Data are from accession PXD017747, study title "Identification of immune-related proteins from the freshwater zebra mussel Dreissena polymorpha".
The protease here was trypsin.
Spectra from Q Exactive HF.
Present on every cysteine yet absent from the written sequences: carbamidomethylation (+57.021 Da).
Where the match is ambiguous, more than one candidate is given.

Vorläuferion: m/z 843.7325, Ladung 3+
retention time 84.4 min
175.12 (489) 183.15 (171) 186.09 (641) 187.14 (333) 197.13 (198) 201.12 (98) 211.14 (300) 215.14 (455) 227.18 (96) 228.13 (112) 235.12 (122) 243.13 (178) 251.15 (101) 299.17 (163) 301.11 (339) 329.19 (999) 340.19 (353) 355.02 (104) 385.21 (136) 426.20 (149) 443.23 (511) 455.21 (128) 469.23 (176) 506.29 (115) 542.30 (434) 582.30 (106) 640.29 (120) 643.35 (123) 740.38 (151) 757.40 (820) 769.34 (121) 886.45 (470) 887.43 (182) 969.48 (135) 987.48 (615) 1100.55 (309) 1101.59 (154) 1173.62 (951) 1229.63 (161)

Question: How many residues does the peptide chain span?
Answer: Residue count: 23.

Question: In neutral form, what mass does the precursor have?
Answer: Multiplying (m/z − 1.00728) by 3 gives a neutral mass of 2528.176 Da.

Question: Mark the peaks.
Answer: 175.12: y1+, 329.19: y3+, 443.23: y4+, 542.30: y5+, 643.35: y6+, 757.40: y7+, 886.45: y8+, 987.48: y9+, 1229.63: y11+, 186.09: b2+, 301.11: b3+, 640.29: b6+, 769.34: b7+, 426.20: y4-NH3+, 969.48: y9-H2O+, 183.15: int. PL-CO, 187.14: int. TL-CO, 197.13: int. TL-H2O, 201.12: int. TV, 211.14: int. PL, 215.14: int. TL, 243.13: int. LE, 340.19: int. PLE, 455.21: int. DPLE, 469.23: int. PLEE

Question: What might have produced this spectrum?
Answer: ANDPLEEGMETLELTENTVNPGR - very strong

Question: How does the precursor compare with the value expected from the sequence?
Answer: Calculation gives m/z 843.7306, hence an error of +2.2 ppm.

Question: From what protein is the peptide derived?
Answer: Ribosomal protein S6 kinase (DPMN_015998, A0A9D4N8U9), residues 37 to 59.